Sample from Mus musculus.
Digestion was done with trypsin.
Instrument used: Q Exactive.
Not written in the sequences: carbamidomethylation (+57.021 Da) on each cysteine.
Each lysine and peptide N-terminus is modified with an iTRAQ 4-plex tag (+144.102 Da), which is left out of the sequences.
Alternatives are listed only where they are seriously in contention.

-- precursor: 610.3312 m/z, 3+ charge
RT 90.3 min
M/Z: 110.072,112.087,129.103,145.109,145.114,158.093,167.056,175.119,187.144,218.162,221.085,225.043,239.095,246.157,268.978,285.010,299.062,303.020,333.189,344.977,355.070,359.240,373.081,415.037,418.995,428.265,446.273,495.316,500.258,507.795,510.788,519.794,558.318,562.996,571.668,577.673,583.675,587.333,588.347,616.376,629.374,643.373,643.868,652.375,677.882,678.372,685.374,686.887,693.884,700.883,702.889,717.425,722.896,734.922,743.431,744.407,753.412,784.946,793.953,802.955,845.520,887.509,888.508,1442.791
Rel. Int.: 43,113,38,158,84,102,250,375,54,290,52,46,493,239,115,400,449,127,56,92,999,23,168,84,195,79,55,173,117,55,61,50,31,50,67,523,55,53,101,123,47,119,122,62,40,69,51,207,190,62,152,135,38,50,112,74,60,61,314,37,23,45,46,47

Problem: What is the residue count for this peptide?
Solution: The peptide is 14 residues long.

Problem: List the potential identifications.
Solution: TLS(+79.97)QGEKTGLLSAR, secure, 98%

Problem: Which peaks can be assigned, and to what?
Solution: 577.673: precursor-H3PO4+++, 175.119: y1, 218.162: a1, 246.157: b1, 686.887: y12-H3PO4++, 495.316: y8++, 145.109: intact tag, 717.425: y7, 616.376: y6, 643.868: y11-NH3++, 643.373: b10-H3PO4++, 112.087: immonium R-NH3, 743.431: b12-H3PO4++, 158.093: y1-NH3, 588.347: y10++, 428.265: b3-H3PO4, 652.375: y11++, 333.189: y3, 446.273: y4, 507.795: b7-H3PO4++, 558.318: b8-H3PO4++, 359.240: b2